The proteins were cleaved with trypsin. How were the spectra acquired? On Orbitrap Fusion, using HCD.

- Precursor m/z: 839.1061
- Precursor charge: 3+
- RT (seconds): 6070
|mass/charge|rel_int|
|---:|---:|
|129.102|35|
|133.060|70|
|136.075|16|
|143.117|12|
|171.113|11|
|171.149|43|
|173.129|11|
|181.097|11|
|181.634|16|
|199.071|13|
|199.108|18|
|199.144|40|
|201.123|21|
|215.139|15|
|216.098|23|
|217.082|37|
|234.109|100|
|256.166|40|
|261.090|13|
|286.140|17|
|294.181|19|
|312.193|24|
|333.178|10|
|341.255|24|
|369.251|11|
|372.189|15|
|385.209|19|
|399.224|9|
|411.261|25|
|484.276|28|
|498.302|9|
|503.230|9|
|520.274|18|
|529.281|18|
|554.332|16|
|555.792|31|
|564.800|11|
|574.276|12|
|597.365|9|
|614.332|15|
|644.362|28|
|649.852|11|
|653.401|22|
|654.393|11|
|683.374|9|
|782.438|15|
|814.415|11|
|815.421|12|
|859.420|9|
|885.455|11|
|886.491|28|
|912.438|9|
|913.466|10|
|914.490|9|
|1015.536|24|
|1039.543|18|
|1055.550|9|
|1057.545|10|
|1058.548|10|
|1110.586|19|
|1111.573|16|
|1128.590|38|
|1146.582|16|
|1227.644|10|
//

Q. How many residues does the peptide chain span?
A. It contains 26 residues.

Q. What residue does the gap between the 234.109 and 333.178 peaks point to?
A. Here the gap is 99.069, a match for valine (V) with its residue mass of 99.068.

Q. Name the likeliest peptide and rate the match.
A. VVGIDLGTTNSAVAAMEGGKPTIVTN - firm

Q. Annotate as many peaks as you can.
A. 133.060 is y1 | 143.117 is internal-GI-CO | 171.113 is internal-GI | 171.149 is a2 | 173.129 is internal-VT-CO | 181.097 is internal-PT-H2O | 199.108 is internal-PT | 199.144 is b2 | 201.123 is internal-VT | 215.139 is internal-TI | 216.098 is y2-H2O | 217.082 is y2-NH3 | 234.109 is y2 | 256.166 is b3 | 261.090 is internal-ME | 286.140 is internal-GID | 294.181 is internal-PTI-H2O | 312.193 is internal-PTI | 333.178 is y3 | 341.255 is a4 | 369.251 is b4 | 372.189 is internal-NSAV | 385.209 is internal-VGID | 399.224 is internal-GIDL | 411.261 is internal-PTIV | 484.276 is b5 | 597.365 is b6 | 644.362 is y6 | 886.491 is y9 | 1015.536 is y10 | 1039.543 is b11-H2O | 1057.545 is b11 | 1058.548 is b11 isotope | 1110.586 is b12-H2O | 1111.573 is b12-NH3 | 1128.590 is b12 | 1146.582 is y11 | 1227.644 is b13